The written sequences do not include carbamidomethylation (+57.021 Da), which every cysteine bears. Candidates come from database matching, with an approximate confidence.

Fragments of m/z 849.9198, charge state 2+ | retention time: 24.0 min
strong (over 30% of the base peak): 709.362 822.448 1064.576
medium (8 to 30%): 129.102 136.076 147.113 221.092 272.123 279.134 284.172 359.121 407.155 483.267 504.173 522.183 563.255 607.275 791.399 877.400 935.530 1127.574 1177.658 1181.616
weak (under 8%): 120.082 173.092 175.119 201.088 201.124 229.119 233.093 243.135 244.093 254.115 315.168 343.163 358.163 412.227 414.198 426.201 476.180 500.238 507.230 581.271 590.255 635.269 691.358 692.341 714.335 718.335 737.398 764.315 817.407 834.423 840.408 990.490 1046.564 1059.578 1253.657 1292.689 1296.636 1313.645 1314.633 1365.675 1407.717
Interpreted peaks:
129.102	y_1-H2O
136.076	imm. Y
147.113	y_1
173.092	int EA-CO
201.088	int EA
201.124	int DI-CO
221.092	b_2
229.119	int DI
243.135	int IE
244.093	int GAD
284.172	y_2
358.163	int DIE
359.121	int GADD
407.155	b_4
412.227	y_3
426.201	int PEAQ
483.267	y_4
504.173	b_5-H2O
522.183	b_5
563.255	int PEAQH
607.275	a_6
635.269	b_6
691.358	y_6-H2O
692.341	y_6-NH3
709.362	y_6
764.315	b_7
822.448	y_7
877.400	b_8
935.530	y_8
990.490	b_9
1046.564	y_9-H2O
1064.576	y_9
1177.658	y_10
1292.689	y_11
1407.717	y_12
Interpretation: YGADDIELLPEAQHK (prob. 99%)
PTMs: none
Elemental formula: C75H115N19O26
Theoretical neutral mass: 1697.8261 Da
Share of listed intensity explained: 68%
Bond coverage: 12 of 14
Protein match: C-1-tetrahydrofolate synthase, cytoplasmic (MTHFD1, P11586)
Residues: 834-848
Organism: Homo sapiens
Precursor neutral mass: 1697.825 Da
Residues the ladder does not order: Y1-G2, P10-E11

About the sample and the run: The sample was obtained from Homo sapiens. Peptides were fragmented with HCD.